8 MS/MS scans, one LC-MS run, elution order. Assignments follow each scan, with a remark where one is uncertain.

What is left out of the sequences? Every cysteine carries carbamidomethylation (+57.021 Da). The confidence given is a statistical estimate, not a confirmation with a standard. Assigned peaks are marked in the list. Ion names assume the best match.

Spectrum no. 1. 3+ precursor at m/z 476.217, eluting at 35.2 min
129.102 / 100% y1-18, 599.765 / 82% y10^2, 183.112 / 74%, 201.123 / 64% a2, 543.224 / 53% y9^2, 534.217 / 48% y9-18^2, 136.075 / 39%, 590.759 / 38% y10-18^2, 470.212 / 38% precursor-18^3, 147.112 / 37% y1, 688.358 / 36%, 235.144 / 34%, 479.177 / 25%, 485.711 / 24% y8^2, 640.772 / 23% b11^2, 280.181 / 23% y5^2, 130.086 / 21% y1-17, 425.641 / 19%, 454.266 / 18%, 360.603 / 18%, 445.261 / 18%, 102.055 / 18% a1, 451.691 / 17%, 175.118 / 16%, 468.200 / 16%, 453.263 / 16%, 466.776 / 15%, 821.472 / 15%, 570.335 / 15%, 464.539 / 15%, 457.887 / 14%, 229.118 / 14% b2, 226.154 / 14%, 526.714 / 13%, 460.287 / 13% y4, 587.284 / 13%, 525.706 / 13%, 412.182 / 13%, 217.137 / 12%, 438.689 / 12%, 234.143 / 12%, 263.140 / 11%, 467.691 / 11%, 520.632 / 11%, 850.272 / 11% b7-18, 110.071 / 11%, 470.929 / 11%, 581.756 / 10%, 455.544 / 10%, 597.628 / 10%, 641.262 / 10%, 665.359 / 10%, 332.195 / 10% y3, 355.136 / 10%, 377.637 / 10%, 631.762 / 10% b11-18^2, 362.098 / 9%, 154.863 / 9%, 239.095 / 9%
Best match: EVIDEEDVKQGK and a calcium ion in place of two protons (+37.947 Da), position not fixed by the fragments - 0.90

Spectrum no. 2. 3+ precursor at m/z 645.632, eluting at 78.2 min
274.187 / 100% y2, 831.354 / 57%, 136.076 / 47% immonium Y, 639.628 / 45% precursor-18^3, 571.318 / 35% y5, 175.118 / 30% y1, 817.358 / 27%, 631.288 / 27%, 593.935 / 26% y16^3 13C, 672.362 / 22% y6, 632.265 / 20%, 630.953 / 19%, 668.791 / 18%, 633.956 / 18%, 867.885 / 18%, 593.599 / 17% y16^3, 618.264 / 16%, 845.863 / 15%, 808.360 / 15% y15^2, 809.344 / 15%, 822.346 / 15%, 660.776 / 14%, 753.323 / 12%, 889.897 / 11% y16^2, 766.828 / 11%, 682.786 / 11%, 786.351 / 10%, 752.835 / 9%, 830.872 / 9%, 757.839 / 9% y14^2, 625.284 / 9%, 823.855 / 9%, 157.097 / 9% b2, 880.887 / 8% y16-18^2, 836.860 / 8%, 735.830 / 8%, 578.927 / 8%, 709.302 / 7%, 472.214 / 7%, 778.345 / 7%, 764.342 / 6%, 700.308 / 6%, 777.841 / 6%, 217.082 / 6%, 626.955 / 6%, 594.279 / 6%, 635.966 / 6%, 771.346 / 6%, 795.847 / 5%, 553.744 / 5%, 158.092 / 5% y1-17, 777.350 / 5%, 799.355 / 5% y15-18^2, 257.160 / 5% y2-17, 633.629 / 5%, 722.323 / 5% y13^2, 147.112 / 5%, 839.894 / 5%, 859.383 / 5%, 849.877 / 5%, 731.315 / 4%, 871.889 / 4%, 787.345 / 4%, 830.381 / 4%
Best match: GVYTAVTGPSYETPAEVR and a calcium ion in place of two protons (+37.947 Da), position not fixed by the fragments - 0.40 / something else - 0.60

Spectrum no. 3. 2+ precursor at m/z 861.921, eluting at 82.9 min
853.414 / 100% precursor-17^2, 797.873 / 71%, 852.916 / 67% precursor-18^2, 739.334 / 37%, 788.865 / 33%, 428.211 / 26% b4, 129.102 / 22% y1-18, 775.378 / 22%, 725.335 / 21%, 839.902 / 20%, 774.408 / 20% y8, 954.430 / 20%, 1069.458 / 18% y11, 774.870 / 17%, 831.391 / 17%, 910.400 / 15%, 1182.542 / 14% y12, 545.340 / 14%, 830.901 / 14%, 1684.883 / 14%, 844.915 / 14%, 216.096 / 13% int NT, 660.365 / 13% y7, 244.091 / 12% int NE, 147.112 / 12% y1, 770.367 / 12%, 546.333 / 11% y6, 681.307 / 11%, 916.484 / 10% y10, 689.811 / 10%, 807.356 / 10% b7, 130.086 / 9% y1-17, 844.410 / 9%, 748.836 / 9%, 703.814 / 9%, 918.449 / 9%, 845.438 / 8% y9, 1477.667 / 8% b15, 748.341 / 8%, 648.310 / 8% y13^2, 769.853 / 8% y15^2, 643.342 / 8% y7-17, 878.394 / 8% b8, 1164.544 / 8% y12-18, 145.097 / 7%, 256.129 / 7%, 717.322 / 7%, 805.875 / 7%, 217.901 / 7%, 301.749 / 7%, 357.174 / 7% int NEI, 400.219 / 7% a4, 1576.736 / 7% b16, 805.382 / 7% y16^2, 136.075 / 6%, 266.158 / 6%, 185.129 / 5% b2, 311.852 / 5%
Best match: LANEILDAANNTGAAVK + a calcium ion in place of two protons (+37.947 Da) (site open) - 0.90

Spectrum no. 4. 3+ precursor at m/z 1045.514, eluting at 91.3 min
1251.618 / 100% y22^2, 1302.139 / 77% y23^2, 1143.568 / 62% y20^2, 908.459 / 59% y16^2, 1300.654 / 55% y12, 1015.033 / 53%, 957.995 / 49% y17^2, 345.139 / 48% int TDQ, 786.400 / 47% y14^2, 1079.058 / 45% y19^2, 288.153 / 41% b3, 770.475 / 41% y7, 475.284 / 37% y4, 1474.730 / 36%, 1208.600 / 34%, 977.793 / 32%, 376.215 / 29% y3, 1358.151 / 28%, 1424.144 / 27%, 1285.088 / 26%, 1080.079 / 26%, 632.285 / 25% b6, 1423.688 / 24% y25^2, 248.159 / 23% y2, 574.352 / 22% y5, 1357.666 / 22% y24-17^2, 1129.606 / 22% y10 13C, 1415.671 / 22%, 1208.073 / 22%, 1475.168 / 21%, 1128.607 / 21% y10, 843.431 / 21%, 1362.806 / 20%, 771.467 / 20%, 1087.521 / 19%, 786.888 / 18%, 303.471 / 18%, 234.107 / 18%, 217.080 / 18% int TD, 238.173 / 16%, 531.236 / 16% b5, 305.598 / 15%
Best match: SVTDQTSEEEIVMIRN[Deamidated]GDQETPVVVQTK as its M+1 isotope - 0.80 / SVTDQTSEEEIVMIRNGDQ[Deamidated]ETPVVVQTK as its M+1 isotope - 0.10

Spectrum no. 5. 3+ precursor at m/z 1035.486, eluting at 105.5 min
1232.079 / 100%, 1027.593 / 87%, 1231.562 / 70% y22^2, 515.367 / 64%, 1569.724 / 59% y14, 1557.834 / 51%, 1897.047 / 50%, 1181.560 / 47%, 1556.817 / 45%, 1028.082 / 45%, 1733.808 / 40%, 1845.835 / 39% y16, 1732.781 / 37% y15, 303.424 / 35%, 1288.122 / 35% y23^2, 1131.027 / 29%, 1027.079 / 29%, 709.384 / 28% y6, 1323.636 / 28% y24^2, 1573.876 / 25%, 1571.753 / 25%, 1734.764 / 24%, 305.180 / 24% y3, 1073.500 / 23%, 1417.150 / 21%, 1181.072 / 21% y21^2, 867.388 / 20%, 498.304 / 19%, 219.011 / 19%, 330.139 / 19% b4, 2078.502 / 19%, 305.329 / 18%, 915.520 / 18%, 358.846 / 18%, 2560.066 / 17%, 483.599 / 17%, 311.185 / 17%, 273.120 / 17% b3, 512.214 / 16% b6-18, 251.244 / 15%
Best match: SGQGEALTTDN[Deamidated]AILYGMADENKDYQLTGK - 0.80 / something else - 0.20

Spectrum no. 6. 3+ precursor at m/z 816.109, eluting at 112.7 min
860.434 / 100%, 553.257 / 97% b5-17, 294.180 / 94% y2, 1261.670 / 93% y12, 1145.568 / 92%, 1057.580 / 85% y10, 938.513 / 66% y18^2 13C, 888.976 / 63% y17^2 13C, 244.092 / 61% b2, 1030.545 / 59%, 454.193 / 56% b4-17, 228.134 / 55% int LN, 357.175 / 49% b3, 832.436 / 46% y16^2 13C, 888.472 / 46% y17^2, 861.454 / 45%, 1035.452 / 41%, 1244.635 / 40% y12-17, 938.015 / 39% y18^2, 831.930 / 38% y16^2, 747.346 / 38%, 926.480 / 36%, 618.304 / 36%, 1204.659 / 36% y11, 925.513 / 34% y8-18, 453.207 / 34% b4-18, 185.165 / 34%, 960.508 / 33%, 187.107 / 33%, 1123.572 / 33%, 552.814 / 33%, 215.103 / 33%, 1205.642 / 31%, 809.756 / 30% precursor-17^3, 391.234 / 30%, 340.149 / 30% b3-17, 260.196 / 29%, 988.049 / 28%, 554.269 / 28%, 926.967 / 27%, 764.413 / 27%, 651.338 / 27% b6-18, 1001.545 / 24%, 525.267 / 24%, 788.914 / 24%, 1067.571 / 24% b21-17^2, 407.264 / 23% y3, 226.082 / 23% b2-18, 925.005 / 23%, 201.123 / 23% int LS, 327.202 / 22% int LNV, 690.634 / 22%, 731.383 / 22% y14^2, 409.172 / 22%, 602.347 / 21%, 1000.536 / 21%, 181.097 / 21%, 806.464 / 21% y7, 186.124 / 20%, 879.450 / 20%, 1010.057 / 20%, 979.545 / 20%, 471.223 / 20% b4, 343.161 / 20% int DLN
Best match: QDLNVVLSNSLGFGGHNATLIFK as its M+2 isotope - 0.98

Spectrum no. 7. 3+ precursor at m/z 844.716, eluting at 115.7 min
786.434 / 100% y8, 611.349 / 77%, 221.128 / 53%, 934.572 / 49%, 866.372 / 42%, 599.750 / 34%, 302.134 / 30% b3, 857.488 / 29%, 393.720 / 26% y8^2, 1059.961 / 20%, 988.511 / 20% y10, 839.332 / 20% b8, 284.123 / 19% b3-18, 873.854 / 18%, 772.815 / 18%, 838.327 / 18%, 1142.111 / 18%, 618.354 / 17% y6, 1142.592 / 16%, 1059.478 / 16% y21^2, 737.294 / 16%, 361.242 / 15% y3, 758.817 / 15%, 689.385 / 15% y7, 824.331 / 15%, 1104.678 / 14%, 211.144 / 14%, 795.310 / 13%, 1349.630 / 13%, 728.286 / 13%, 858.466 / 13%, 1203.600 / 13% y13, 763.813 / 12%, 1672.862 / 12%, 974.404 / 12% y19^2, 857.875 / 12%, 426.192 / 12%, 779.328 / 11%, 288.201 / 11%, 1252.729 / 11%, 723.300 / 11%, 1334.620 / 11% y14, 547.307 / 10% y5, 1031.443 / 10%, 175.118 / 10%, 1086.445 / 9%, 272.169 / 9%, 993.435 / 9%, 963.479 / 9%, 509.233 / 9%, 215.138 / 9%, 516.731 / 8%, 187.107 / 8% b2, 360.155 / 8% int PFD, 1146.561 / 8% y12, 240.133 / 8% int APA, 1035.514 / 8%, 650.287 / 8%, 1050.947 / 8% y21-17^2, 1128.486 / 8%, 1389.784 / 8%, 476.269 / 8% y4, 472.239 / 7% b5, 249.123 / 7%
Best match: VSDLGITDPFDMGSAMAPAAADTIK with a calcium ion in place of two protons (+37.947 Da) (unlocalised) - 0.90

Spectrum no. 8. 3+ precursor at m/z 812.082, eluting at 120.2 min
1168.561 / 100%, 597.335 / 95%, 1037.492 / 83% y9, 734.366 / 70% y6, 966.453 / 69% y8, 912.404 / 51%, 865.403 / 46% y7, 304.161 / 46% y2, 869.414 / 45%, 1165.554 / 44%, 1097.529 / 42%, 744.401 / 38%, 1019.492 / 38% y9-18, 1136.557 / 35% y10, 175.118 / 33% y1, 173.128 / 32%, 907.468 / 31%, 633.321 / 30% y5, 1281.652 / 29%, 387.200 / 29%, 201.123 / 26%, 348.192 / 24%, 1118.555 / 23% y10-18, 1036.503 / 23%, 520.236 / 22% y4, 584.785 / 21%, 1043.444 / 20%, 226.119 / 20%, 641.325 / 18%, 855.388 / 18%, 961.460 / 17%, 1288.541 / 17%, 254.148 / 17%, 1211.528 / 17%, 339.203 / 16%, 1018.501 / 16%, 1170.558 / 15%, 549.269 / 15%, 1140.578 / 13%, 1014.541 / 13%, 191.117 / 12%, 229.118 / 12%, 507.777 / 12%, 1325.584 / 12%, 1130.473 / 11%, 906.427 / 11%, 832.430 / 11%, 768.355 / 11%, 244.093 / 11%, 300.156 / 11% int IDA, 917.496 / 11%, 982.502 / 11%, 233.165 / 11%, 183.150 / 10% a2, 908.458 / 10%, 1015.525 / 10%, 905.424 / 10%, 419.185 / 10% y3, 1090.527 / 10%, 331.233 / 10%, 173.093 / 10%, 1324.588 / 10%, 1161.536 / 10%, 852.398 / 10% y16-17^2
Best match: IPM[Oxidation]LQNGDIDAIVATMTITDER as its M+1 isotope - 0.90

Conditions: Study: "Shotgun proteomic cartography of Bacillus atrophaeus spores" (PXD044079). Taxon: Bacillus atrophaeus ATCC 9372. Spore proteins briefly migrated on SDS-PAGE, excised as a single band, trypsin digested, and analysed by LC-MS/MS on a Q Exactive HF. Digestion: trypsin. Measured on Q Exactive HF.